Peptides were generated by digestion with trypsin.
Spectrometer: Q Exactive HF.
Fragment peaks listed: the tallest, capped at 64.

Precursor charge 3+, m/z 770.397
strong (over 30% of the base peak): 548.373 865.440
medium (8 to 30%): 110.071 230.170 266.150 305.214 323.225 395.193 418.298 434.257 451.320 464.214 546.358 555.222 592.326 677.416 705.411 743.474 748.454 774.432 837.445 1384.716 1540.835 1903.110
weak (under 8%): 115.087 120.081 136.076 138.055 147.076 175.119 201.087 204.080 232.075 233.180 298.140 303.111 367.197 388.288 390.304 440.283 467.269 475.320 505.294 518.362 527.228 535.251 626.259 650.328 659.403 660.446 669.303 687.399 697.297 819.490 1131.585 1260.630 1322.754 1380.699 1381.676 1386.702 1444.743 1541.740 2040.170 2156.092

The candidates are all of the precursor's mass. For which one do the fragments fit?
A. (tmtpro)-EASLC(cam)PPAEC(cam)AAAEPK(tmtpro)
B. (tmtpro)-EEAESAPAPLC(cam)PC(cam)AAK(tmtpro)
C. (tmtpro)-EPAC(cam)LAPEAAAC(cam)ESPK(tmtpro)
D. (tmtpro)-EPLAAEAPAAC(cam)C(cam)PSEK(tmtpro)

A. Ion types: b and y; matched: 11 for A, 2 for B, 3 for C and 2 for D.

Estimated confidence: firm
Ion assignments:
internal AE 201.09
internal C(cam)A-28 204.08
internal C(cam)A 232.08
internal PPA 266.15
internal PAE 298.14
internal C(cam)AA 303.11
whole tag 305.21
internal PPAE 395.19
b1 434.26
y1 451.32
b2 505.29
y2 548.37
internal PPAEC(cam) 555.22
b3 592.33
internal PPAEC(cam)A 626.26
y3-18 659.40
y3 677.42
b4-18 687.40
b4 705.41
y4 748.45
y5 819.49
a5 837.45
b5 865.44
y11 1444.74